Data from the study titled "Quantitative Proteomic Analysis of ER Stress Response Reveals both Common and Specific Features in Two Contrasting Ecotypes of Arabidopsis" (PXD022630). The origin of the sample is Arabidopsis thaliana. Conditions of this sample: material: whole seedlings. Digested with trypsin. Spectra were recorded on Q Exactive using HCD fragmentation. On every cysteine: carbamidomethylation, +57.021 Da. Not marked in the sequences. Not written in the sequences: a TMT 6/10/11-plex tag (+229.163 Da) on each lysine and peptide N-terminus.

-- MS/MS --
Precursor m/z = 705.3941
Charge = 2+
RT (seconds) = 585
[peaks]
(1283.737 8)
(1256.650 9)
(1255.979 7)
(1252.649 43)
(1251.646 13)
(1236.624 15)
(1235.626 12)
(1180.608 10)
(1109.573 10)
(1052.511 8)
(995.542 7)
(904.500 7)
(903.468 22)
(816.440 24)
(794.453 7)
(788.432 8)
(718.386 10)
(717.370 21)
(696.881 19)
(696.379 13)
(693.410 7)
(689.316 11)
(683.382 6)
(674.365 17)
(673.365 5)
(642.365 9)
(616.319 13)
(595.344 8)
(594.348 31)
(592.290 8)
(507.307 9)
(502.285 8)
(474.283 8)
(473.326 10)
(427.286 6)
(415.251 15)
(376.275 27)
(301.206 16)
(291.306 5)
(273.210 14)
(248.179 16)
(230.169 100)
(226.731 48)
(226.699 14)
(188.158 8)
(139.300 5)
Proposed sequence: ANSNTVSMK
Confidence: 0.99
Also possible: none
Observed mass: 1408.774 Da
Residues the ladder does not order: none
Annotation:
mz,ion
230.17,intact tag
594.35,y3
376.28,y1
816.44,b6
903.47,b7
717.37,b5
696.88,precursor-NH3++
301.21,b1
415.25,b2
273.21,a1
616.32,b4
696.38,precursor-H2O++
1109.57,y8
718.39,b5 iso1
507.31,y2
502.29,b3
595.34,y3 iso1
474.28,a3
794.45,y5
995.54,y7
693.41,y4